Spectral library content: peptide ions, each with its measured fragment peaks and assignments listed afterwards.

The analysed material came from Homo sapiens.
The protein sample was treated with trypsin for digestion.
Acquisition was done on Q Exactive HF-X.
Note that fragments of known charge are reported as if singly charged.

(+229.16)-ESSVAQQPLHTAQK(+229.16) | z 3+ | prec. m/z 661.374
• ion 101.071: 287 <immonium Q>
• ion 110.071: 927 <immonium H>
• ion 175.119: 202
• ion 175.156: 48
• ion 183.149: 95
• ion 200.103: 187 <int. AQ>
• ion 216.098: 61
• ion 230.170: 686 <whole tag>
• ion 239.113: 167 <int. HT>
• ion 240.097: 60
• ion 257.124: 61 <int. QQ>
• ion 301.243: 64
• ion 314.205: 47
• ion 329.238: 138
• ion 348.203: 50 <int. PLH>
• ion 359.212: 108 <b_1+>
• ion 376.275: 412 <y_1+>
• ion 433.295: 61
• ion 446.244: 67 <b_2+>
• ion 463.308: 68
• ion 466.297: 99
• ion 480.252: 58
• ion 480.755: 66
• ion 504.334: 342 <y_2+>
• ion 515.267: 56 <b_3-H2O+>
• ion 530.349: 205
• ion 533.276: 295 <b_3+>
• ion 575.371: 661 <y_3+>
• ion 604.350: 147 <a_4+>
• ion 611.864: 46
• ion 632.345: 906 <b_4+>
• ion 639.328: 110
• ion 653.852: 54 <b_10++>
• ion 675.387: 47 <a_5+>
• ion 676.420: 952 <y_4+>
• ion 686.363: 65
• ion 692.410: 61
• ion 703.382: 999 <b_5+>
• ion 720.407: 75
• ion 795.467: 543 <y_5-H2O+>
• ion 803.446: 126 <y_13-H2O++>
• ion 805.498: 50
• ion 813.478: 768 <y_5+>
• ion 831.440: 762 <b_6+>
• ion 848.467: 149
• ion 857.484: 195
• ion 927.562: 52
• ion 931.504: 141 <a_7+>
• ion 959.499: 739 <b_7+>
• ion 994.541: 98
• ion 1005.602: 146 <y_7-H2O+>
• ion 1023.614: 428 <y_7+>
• ion 1056.551: 123 <b_8+>
• ion 1165.641: 60
• ion 1167.658: 54
• ion 1169.635: 197 <b_9+>
• ion 1257.679: 311
• ion 1321.774: 604
• ion 1322.409: 194
• ion 1322.711: 343
• ion 1731.975: 74
• ion 1825.980: 102
• ion 1965.096: 158
• ion 2031.120: 61
Conf.: confident

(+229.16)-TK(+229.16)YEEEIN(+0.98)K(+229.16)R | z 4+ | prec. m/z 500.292
• ion 102.055: 31 <immonium E>
• ion 110.071: 39
• ion 112.087: 23 <immonium R-NH3>
• ion 116.071: 18
• ion 136.076: 26 <immonium Y>
• ion 158.092: 29 <y_1-NH3+>
• ion 173.150: 21
• ion 175.119: 149 <y_1+>
• ion 213.518: 26
• ion 230.170: 213 <whole tag>
• ion 248.181: 24
• ion 331.217: 17 <b_1+>
• ion 343.208: 20
• ion 357.224: 16
• ion 374.251: 31
• ion 375.248: 56
• ion 376.276: 40
• ion 377.260: 16
• ion 378.257: 74
• ion 444.290: 21
• ion 473.329: 39
• ion 515.350: 42 <y_2-NH3+>
• ion 532.377: 999 <y_2+>
• ion 558.357: 16
• ion 601.399: 29
• ion 630.377: 65 <y_3-NH3+>
• ion 647.404: 179 <y_3+>
• ion 688.474: 34 <b_2+>
• ion 760.487: 99 <y_4+>
• ion 787.498: 15
• ion 823.543: 26 <a_3+>
• ion 851.538: 37 <b_3+>
• ion 889.530: 24 <y_5+>
• ion 952.496: 16
• ion 952.587: 36 <a_4+>
• ion 980.581: 110 <b_4+>
• ion 982.600: 22
• ion 1018.572: 25 <y_6+>
• ion 1081.540: 26
• ion 1081.630: 71 <a_5+>
• ion 1084.551: 17
• ion 1109.625: 196 <b_5+>
• ion 1210.671: 143 <a_6+>
• ion 1238.667: 290 <b_6+>
• ion 1309.650: 45
• ion 1312.659: 50
• ion 1323.758: 19 <a_7+>
• ion 1342.856: 15
• ion 1351.751: 43 <b_7+>
• ion 1369.766: 45
• ion 1466.778: 257 <b_8+>
• ion 1670.898: 17
• ion 1683.893: 78
• ion 1687.922: 19
• ion 1689.912: 54
• ion 1768.988: 43
• ion 1797.032: 17
• ion 1823.016: 56
• ion 1826.010: 50
• ion 1840.022: 243
• ion 1843.030: 347
• ion 1872.029: 17
• ion 1954.136: 20
• ion 1998.150: 618 <precursor+>
Conf.: confident

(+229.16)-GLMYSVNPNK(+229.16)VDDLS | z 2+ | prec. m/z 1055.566
• ion 100.448: 26
• ion 102.240: 25
• ion 107.038: 26
• ion 134.594: 24
• ion 142.948: 26
• ion 157.133: 53
• ion 175.156: 68
• ion 188.160: 81
• ion 230.170: 782 <whole tag>
• ion 259.197: 67 <a_1+>
• ion 287.192: 308 <b_1+>
• ion 299.270: 26
• ion 338.194: 25
• ion 372.280: 207 <a_2+>
• ion 400.276: 507 <b_2+>
• ion 406.242: 74
• ion 406.260: 34
• ion 456.787: 25
• ion 503.321: 149 <a_3+>
• ion 531.316: 543 <b_3+>
• ion 541.366: 39
• ion 638.931: 25
• ion 666.385: 154 <a_4+>
• ion 694.380: 383 <b_4+>
• ion 753.417: 81 <a_5+>
• ion 768.443: 139
• ion 781.409: 299 <b_5+>
• ion 783.459: 38 <int. PNK(+229.16)VD>
• ion 812.055: 30
• ion 831.976: 76
• ion 834.472: 25
• ion 839.907: 25
• ion 852.488: 36 <a_6+>
• ion 880.480: 137 <b_6+>
• ion 881.481: 138 <b_6+ M+1>
• ion 898.487: 187 <int. PNK(+229.16)VDD>
• ion 905.514: 40 <y_6+>
• ion 906.510: 56
• ion 938.489: 86
• ion 966.521: 31 <a_7+>
• ion 994.521: 544 <b_7+>
• ion 1012.529: 59
• ion 1047.066: 93
• ion 1047.552: 116
• ion 1116.608: 302 <y_8+>
• ion 1199.621: 33
• ion 1230.662: 53 <y_9+>
• ion 1407.748: 40
• ion 1416.758: 47 <y_11+>
• ion 1417.746: 49
• ion 1461.326: 28
• ion 1562.877: 111 <b_10+>
• ion 1596.445: 33
• ion 1701.783: 29
• ion 1736.868: 49
• ion 1776.970: 314 <b_12+>
• ion 1885.152: 31
• ion 1891.998: 999 <b_13+>
• ion 1915.900: 31
• ion 1953.972: 31
• ion 1954.993: 137
• ion 2005.076: 176 <b_14+>
• ion 2110.122: 990 <precursor+>
• ion 2125.596: 43
Conf.: confident

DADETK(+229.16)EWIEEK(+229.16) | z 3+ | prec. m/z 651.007
• ion 102.055: 46 <immonium E>
• ion 110.071: 49
• ion 112.087: 61
• ion 115.087: 47
• ion 116.071: 40
• ion 133.061: 45
• ion 136.076: 169
• ion 143.082: 54
• ion 157.108: 38
• ion 158.092: 168
• ion 159.076: 151 <a_2+>
• ion 159.092: 249 <immonium W>
• ion 171.076: 64
• ion 175.119: 887
• ion 185.129: 114
• ion 186.124: 43
• ion 187.071: 137 <b_2+>
• ion 188.103: 103
• ion 198.087: 44
• ion 199.071: 46
• ion 215.139: 40
• ion 216.098: 167
• ion 217.082: 47
• ion 229.130: 293
• ion 230.170: 323 <whole tag>
• ion 245.077: 67
• ion 246.156: 84
• ion 265.118: 200
• ion 272.135: 66
• ion 289.162: 75
• ion 293.113: 999
• ion 302.098: 82 <b_3+>
• ion 314.171: 49
• ion 325.150: 64
• ion 342.182: 35
• ion 342.214: 277
• ion 352.162: 73
• ion 359.240: 473
• ion 370.172: 114
• ion 376.276: 193 <y_1+>
• ion 402.246: 119
• ion 406.197: 219
• ion 439.194: 123
• ion 477.234: 48
• ion 487.308: 73 <y_2-H2O+>
• ion 505.318: 174 <y_2+>
• ion 522.276: 51
• ion 531.289: 112
• ion 568.237: 60
• ion 588.356: 67
• ion 602.326: 279
• ion 616.350: 57 <y_3-H2O+>
• ion 623.323: 41
• ion 633.333: 40
• ion 634.320: 143
• ion 634.362: 341 <y_3+>
• ion 715.411: 225
• ion 747.445: 192 <y_4+>
• ion 844.453: 100
• ion 889.448: 56 <b_6+>
• ion 931.485: 302
• ion 933.525: 39 <y_5+>
• ion 1018.490: 97 <b_7+>
• ion 1085.559: 123
Conf.: confident

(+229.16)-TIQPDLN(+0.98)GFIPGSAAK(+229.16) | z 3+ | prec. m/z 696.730
• ion 101.071: 34 <immonium Q>
• ion 104.053: 33
• ion 110.071: 270
• ion 120.081: 386 <immonium F>
• ion 136.076: 65
• ion 155.081: 72
• ion 173.150: 32
• ion 175.119: 45
• ion 213.087: 73
• ion 224.103: 27 <int. PGS-H2O>
• ion 226.119: 30
• ion 230.170: 434 <whole tag>
• ion 242.114: 47 <int. PGS>
• ion 248.181: 57
• ion 253.093: 30
• ion 273.212: 30
• ion 284.130: 42
• ion 301.207: 122
• ion 326.171: 31 <int. PDL>
• ion 331.218: 53 <b_1+>
• ion 376.276: 357 <y_1+>
• ion 377.239: 51
• ion 386.296: 38
• ion 404.225: 52
• ion 414.291: 196
• ion 433.297: 45
• ion 444.302: 99 <b_2+>
• ion 447.313: 155 <y_2+>
• ion 448.276: 82
• ion 473.329: 64
• ion 475.146: 26
• ion 485.365: 27
• ion 513.360: 393
• ion 518.350: 76 <y_3+>
• ion 544.367: 33 <a_3+>
• ion 547.344: 82
• ion 556.402: 52
• ion 570.381: 207
• ion 572.361: 334 <b_3+>
• ion 584.397: 999
• ion 605.382: 63 <y_4+>
• ion 662.404: 152 <y_5+>
• ion 669.486: 59
• ion 710.408: 78
• ion 731.408: 29
• ion 741.446: 44 <y_6-H2O+>
• ion 759.456: 539 <y_6+>
• ion 784.439: 213 <b_5+>
• ion 823.493: 72
• ion 897.524: 91 <b_6+>
• ion 1012.551: 42 <b_7+>
• ion 1038.615: 196
• ion 1069.572: 149 <b_8+>
• ion 1137.683: 90
• ion 1188.648: 47 <a_9+>
• ion 1216.641: 69 <b_9+>
• ion 1236.733: 29
• ion 1268.722: 57
• ion 1337.744: 48
• ion 1392.862: 207
• ion 1421.818: 43
• ion 1511.793: 30
• ion 1581.893: 27
• ion 1683.996: 68
Conf.: confident